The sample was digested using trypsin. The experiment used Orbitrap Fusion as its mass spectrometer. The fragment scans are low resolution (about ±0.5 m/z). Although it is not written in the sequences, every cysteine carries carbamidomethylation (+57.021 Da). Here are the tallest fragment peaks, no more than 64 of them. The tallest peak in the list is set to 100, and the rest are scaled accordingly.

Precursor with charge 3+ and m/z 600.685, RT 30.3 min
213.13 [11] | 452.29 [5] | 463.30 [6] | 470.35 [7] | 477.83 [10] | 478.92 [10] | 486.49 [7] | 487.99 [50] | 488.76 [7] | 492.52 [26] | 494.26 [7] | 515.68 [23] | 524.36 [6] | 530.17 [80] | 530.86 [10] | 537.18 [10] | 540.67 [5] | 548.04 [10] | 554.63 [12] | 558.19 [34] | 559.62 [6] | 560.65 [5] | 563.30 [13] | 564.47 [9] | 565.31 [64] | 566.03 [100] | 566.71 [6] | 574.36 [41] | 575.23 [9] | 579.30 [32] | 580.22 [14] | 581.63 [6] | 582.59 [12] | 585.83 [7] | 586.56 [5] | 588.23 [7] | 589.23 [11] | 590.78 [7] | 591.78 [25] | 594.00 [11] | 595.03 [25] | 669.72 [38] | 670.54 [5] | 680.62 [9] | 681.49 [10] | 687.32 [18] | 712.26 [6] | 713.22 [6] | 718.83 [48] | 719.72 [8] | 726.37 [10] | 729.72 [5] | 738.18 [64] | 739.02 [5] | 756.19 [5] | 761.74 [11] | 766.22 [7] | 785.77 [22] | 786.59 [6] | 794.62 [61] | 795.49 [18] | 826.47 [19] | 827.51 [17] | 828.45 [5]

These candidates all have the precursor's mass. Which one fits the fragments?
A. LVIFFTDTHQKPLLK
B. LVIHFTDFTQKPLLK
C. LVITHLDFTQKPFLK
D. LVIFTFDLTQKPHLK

Which one? B, LVIHFTDFTQKPLLK. Tally of matched b and y ions: 8 for A, 10 for B, 7 for C and 7 for D.

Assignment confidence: very high, 99%
Peaks accounted for: 470.35 = y4, 726.37 = y6, 487.99 = y8^2+, 669.72 = y11^2+, 738.18 = y12^2+, 492.52 = y12^3+, 794.62 = y13^2+, 530.17 = y13^3+, 563.30 = y14^3+, 213.13 = b2, 463.30 = b4, 826.47 = b7, 452.29 = y4-H2O